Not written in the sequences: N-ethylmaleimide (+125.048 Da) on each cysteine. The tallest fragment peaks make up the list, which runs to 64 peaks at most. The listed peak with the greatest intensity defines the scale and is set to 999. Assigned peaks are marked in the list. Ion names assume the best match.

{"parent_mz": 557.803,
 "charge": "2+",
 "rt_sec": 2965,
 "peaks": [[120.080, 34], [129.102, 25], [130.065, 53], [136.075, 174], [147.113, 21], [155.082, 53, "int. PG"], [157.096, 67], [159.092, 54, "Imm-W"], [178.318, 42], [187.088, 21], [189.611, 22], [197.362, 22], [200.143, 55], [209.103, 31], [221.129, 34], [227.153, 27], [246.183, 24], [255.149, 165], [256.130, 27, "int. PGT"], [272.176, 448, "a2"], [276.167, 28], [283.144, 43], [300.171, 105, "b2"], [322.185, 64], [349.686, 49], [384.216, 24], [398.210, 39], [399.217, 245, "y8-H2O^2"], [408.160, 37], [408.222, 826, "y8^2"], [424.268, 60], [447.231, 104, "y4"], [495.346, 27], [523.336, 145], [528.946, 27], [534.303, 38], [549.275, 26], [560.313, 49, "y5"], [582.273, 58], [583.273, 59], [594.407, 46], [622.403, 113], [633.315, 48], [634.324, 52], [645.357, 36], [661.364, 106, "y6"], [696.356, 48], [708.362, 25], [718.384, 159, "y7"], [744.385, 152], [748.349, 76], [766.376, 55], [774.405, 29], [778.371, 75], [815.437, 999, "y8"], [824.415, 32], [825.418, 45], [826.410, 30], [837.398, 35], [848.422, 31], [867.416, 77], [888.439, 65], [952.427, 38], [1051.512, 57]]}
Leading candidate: WLPGTISNAR (firm, 99%)
Theoretical neutral mass: 1113.5931 Da
Bond coverage: 5 of 9
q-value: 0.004
Order taken from the database: W1-L2, S7-R10

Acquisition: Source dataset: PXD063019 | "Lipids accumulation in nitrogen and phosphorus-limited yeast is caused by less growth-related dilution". The study's record names Yarrowia lipolytica and Rhodotorula toruloides. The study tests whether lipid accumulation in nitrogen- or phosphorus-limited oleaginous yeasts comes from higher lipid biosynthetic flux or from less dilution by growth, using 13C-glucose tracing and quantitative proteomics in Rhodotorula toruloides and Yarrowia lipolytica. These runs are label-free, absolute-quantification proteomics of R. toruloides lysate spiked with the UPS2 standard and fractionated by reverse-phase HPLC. Conditions of this sample: strain: IFO0880; material: cells; method: label-free data-dependent acquisition, Orbitrap Fusion Lumos. For digestion, trypsin was used. Frag. method: HCD.